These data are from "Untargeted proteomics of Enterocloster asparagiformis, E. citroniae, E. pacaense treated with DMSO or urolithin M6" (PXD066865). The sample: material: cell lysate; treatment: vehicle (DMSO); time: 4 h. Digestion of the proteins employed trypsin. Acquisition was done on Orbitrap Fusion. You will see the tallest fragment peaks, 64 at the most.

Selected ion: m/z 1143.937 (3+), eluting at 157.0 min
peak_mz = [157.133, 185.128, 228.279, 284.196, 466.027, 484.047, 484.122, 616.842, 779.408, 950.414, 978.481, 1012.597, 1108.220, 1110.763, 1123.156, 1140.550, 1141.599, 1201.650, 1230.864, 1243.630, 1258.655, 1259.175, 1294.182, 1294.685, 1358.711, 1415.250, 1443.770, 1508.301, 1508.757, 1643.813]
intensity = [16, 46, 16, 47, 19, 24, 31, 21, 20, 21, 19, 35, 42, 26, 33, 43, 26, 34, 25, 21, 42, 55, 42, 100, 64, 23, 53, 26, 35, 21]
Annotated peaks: 1012.597 (y9), 1201.650 (y22²⁺), 1258.655 (y23²⁺), 1294.182 (y24²⁺), 1358.711 (y25²⁺), 1415.250 (y26²⁺), 1443.770 (y27²⁺), 1508.301 (y28²⁺), 185.128 (b2), 284.196 (b3), 1141.599 (b11), 1508.757 (b15-H2O), 157.133 (a2), 1294.685 (y24²⁺ iso1)
Candidate peptides:
* ALVMEGLEANLGEQAIFDFGQALPVKEEVLAK (prob. 90%)
PTMs: none; Molecular formula: C155H249N37O48S; Calculated monoisotopic mass: 3428.7901 Da; Bond coverage: 11 of 31; Protein match: Pyruvate:ferredoxin (Flavodoxin) oxidoreductase (nifJ, A0ABV1D9L2); Residues: 766-797; Species: Enterocloster hominis; Observed mass: 3428.789 Da; Residues the ladder does not order: A1-L2, G12-L23, P24-K32